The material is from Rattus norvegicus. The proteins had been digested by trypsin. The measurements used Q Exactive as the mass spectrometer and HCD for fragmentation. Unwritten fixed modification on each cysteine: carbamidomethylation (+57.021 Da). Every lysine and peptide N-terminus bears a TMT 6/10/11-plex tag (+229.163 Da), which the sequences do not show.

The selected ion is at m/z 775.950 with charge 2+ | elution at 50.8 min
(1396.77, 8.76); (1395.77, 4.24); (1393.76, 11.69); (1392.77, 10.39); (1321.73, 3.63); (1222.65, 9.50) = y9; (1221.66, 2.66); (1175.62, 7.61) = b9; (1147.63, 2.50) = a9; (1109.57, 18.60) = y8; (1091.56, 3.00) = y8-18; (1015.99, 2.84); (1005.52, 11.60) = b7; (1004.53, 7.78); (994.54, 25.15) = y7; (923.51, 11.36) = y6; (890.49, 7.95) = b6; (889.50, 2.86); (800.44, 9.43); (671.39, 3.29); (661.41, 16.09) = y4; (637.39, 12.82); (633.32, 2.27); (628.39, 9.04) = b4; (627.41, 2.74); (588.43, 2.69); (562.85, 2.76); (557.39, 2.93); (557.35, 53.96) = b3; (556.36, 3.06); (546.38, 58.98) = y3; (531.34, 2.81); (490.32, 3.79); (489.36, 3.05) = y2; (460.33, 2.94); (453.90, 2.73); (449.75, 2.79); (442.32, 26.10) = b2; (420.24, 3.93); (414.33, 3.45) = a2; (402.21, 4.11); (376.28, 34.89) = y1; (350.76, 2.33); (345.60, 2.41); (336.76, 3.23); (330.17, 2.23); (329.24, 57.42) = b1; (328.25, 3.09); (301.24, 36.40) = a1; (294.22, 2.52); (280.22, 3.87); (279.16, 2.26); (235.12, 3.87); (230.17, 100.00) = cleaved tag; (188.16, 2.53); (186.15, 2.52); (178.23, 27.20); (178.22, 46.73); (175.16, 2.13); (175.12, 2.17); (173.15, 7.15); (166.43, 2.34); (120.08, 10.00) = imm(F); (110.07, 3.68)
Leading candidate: VIN[Deamidated]AFDDGLK, probability 90%
Theoretical neutral mass: 1549.8758 Da
Intensity explained: 68%
Backbone bonds with an ion: 8 of 9
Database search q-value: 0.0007
Stretches of unproven order: F5-D6